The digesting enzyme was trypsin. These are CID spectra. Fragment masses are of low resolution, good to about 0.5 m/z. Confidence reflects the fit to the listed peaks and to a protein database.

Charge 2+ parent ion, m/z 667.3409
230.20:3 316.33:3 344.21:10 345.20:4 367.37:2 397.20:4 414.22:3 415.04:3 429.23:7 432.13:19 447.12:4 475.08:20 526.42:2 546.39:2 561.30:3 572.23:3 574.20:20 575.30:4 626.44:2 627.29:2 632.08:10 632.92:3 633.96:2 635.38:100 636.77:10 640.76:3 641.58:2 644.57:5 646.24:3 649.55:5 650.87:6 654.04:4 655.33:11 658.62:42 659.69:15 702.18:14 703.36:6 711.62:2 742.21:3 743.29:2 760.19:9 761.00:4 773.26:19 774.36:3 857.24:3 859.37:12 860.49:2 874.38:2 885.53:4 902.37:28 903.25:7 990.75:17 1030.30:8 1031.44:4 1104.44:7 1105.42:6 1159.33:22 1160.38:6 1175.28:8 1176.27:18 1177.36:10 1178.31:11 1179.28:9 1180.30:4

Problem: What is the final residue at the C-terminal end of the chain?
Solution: R (arginine).

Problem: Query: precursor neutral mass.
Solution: 1332.667 Da, i.e. (m/z − 1.00728) × 2.

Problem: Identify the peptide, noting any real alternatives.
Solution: [+229.1629]-NMVQAEQER
Posterior probability: 0.99

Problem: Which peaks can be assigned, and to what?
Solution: 344.21 b1, 415.04 y3-NH3, 432.13 y3, 447.12 a2, 475.08 b2, 561.30 y4, 574.20 b3, 575.30 b3 isotope, 632.08 y5, 632.92 y5 isotope, 658.62 precursor-H2O++, 702.18 b4, 703.36 b4 isotope, 742.21 y6-H2O, 760.19 y6, 761.00 y6 isotope, 773.26 b5, 774.36 b5 isotope, 859.37 y7, 860.49 y7 isotope, 874.38 a6, 902.37 b6, 903.25 b6 isotope, 1030.30 b7, 1031.44 b7 isotope, 1159.33 b8, 1160.38 b8 isotope

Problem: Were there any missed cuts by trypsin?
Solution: No missed sites.

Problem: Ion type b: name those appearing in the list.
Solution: b1, b2, b3, b4, b5, b6, b7 and b8.